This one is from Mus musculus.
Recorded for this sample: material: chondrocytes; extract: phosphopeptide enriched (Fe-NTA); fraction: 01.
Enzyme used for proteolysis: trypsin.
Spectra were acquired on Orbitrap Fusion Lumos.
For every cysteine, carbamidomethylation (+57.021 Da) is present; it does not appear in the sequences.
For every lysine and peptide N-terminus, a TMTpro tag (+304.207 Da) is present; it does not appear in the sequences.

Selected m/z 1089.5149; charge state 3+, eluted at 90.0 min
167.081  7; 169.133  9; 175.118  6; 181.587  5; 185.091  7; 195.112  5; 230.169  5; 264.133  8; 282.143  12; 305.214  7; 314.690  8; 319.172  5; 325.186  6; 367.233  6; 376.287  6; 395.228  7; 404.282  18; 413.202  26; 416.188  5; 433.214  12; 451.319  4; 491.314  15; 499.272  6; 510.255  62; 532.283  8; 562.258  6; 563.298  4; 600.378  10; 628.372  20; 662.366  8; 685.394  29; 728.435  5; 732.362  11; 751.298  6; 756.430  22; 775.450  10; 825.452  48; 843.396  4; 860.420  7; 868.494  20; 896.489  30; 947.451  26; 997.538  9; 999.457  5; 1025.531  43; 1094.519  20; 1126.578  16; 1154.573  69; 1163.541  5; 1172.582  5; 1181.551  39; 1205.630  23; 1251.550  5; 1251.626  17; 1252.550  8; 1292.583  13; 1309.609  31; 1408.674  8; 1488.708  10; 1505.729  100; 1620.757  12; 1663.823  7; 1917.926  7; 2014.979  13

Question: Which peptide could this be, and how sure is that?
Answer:
1. VSHGAS[Phospho]AEEPPSLDPVQSFSQEAVNSGR (very high)

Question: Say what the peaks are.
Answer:
ion	m/z
PS-H2O internal	167.081
y1	175.118
PS internal	185.091
PP internal	195.112
PPS-H2O internal	264.133
PPS internal	282.143
whole tag	305.214
b3²⁺	314.690
y3	319.172
PVQ internal	325.186
a1	376.287
PPSL internal	395.228
b1	404.282
PSLD internal	413.202
y4-NH3	416.188
y4	433.214
b2	491.314
PPSLD internal	510.255
y5	532.283
b8²⁺	562.258
a3	600.378
b3	628.372
b4	685.394
a5	728.435
y7	732.362
b5	756.430
b6-H3PO4	825.452
y8-NH3	843.396
y8	860.420
b7-H3PO4	896.489
y9	947.451
b8-H3PO4	1025.531
y10	1094.519
b9-H3PO4	1154.573
y11-H2O	1163.541
y11	1181.551
b10-H3PO4	1251.626
b9	1252.550
y12-NH3	1292.583
y12	1309.609
y13	1408.674
y14-NH3	1488.708
y14	1505.729
y15	1620.757
b14-H3PO4	1663.823
y18	1917.926
y19	2014.979

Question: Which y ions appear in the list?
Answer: y1, y3, y4, y5, y7, y8, y9, y10, y11, y12, y13, y14, y15, y18 and y19.

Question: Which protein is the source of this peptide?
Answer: Chondroitin sulfate proteoglycan 4 (Cspg4, Q8VHY0), residues 1295 to 1322.